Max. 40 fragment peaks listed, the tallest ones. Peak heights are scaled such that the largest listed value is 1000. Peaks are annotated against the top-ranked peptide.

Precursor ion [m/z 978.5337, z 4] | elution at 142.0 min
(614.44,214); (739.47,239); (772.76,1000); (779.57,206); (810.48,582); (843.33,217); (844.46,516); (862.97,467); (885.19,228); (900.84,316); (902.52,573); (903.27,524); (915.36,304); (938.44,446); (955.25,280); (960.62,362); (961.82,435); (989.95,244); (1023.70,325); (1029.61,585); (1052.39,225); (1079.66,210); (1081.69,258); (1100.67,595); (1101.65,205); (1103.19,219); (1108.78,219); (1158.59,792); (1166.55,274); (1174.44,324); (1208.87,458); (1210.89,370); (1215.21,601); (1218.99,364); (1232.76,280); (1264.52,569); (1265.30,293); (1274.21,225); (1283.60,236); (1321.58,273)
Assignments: -
Plausible peptides: no reliable match

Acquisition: The sample was sourced from Staphylococcus aureus subsp. aureus str. Newman. Protease for the digest: trypsin. Frag. method: CID. Expect fragment mass errors of up to 0.5 m/z.